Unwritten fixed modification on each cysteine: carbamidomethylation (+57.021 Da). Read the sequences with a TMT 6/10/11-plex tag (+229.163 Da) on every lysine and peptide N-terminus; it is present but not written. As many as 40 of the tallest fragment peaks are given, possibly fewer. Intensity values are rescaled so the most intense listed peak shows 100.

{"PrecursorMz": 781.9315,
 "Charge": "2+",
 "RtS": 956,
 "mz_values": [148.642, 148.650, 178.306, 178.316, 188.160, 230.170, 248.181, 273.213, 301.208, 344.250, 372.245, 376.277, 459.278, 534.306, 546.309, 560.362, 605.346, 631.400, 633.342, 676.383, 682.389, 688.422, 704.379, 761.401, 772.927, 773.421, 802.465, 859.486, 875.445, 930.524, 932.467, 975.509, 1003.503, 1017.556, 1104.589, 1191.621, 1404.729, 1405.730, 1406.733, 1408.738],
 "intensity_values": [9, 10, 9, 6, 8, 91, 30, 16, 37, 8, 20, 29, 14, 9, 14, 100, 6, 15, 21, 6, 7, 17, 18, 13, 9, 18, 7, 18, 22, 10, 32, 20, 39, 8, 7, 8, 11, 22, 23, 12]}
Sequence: AASSSAGNGAPSK
Conf.: 0.99
PTMs: only the fixed ones | Theoretical neutral mass: 1561.8466 Da | Mass error: +1.2 ppm | Backbone bonds with an ion: 11 of 12 | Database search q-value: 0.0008 | Specificity: one end was not made by the enzyme | Order taken from the database: P11-S12
Labelled peaks:
- y1, 376.277
- y3, 560.362
- y4, 631.400
- y5, 688.422
- y6, 802.465
- y7, 859.486
- y8, 930.524
- y9, 1017.556
- y10, 1104.589
- y11, 1191.621
- b1, 301.208
- b2, 372.245
- b3, 459.278
- b4, 546.309
- b5, 633.342
- b6, 704.379
- b7, 761.401
- b8, 875.445
- b9, 932.467
- b10, 1003.503
- a1, 273.213
- a2, 344.250
- a5, 605.346
- a6, 676.383
- a10, 975.509
- precursor-18(2+), 772.927
- precursor-17(2+), 773.421
- tag ion, 230.170

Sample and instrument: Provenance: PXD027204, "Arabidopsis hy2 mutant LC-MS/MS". Sample origin: Arabidopsis thaliana. The sample: strain: Col-4; material: seedlings; genotype: wild type; medium: half-strength Murashige and Skoog, 1% sucrose, agar; fraction: 5. Peptides were produced with trypsin as the protease. MS instrument: Orbitrap Fusion Lumos | fragmentation: HCD.